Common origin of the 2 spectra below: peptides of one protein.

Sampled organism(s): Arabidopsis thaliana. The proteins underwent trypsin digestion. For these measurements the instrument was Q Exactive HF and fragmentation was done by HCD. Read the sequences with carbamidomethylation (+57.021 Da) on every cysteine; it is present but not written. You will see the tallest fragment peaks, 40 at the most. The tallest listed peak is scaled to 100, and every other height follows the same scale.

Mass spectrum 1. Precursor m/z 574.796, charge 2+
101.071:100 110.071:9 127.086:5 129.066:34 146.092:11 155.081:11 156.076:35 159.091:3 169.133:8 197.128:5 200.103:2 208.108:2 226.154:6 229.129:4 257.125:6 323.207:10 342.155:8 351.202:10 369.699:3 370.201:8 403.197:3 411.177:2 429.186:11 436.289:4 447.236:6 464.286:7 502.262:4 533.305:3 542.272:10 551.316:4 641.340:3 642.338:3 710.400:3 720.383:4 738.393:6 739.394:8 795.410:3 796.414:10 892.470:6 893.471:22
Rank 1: GAQPGPVLSWH - 99%
Peak assignments: a2 at 101.071; Imm-H at 110.071; int PG-CO at 127.086; b2 at 129.066; int PG at 155.081; y1 at 156.076; Imm-W at 159.091; int PV-CO at 169.133; int PV at 197.128; int AQ at 200.103; a3 at 229.129; b3 at 257.125; y2 at 342.155; int PGPV at 351.202; y6²⁺ at 369.699; y3-H2O at 411.177; y3 at 429.186; int PGPVL at 464.286; y4 at 542.272; int PGPVLS at 551.316; y5 at 641.340; y6-H2O at 720.383; y6 at 738.393; y7 at 795.410; y8 at 892.470

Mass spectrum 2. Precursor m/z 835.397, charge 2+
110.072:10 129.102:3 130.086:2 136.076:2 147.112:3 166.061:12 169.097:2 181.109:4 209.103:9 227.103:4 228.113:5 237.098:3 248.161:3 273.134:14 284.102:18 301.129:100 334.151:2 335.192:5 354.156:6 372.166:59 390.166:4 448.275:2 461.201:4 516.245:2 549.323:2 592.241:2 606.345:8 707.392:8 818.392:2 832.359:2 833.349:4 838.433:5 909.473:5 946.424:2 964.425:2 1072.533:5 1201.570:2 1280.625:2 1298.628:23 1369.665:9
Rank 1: YHAPEYAMTGTLSTK - 99%
Peak assignments: Imm-H at 110.072; y1-H2O at 129.102; y1-NH3 at 130.086; Imm-Y at 136.076; y1 at 147.112; int AP at 169.097; int HA-CO at 181.109; int HA at 209.103; int PE at 227.103; y2 at 248.161; a2 at 273.134; b2 at 301.129; y3 at 335.192; b3-H2O at 354.156; b3 at 372.166; int PEY at 390.166; y4 at 448.275; int APEY at 461.201; y5 at 549.323; int PEYAM at 592.241; y6 at 606.345; y7 at 707.392; b7 at 832.359; y8 at 838.433; y9 at 909.473; y10 at 1072.533; y11 at 1201.570; y12-H2O at 1280.625; y12 at 1298.628; y13 at 1369.665

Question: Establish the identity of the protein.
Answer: Receptor-like cytoplasmic kinase 1 (CARK1, Q9LUT0).

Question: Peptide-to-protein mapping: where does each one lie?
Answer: GAQPGPVLSWH (161-171), YHAPEYAMTGTLSTK (242-256).

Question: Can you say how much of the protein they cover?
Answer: The peptides include 26 of the 364 residues of the protein (7%).